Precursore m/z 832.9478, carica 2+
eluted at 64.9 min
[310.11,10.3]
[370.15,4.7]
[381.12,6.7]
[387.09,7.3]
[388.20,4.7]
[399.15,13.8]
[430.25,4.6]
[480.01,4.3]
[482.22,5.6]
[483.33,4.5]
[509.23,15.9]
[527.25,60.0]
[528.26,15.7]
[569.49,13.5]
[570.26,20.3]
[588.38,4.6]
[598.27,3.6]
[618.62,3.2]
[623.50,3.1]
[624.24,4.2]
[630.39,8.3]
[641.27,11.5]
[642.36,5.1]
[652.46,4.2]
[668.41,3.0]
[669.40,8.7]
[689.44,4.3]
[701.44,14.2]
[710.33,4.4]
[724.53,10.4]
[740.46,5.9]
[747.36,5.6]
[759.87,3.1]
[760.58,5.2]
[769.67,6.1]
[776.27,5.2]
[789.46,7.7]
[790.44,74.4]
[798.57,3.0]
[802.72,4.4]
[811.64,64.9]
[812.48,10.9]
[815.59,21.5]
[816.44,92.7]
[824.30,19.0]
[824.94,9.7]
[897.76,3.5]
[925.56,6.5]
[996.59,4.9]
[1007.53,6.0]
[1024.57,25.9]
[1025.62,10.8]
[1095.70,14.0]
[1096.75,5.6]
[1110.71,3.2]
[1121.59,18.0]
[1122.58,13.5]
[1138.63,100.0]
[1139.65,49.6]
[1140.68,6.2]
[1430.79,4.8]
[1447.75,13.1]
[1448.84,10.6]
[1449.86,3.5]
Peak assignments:
- 430.25: y4
- 527.25: y5
- 641.27: y6
- 925.56: b8
- 1024.57: b9
- 1138.63: b10
- 1447.75: b13
- 724.53: b13^2
- 509.23: y5-18
- 624.24: y6-17
- 1007.53: b9-17
- 1121.59: b10-17
- 1430.79: b13-17
- 996.59: a9
- 1110.71: a10
- 528.26: y5 13C
- 642.36: y6 13C
- 1025.62: b9 13C
- 1122.58: b10-17 13C
- 1139.65: b10 13C
- 1448.84: b13 13C
Match: [+43.0058]-AAHGLRYIVNPPDAK [uncertain]

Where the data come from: Organism of origin: Bacillus subtilis subsp. subtilis str. 168. Sample details: strain: 168 trp+; material: cells; extract: Lys-C digest; method: LTQ Orbitrap Elite, CID. Precursors were fragmented using CID. Low-resolution MS/MS; allow 0.5 m/z on fragment masses.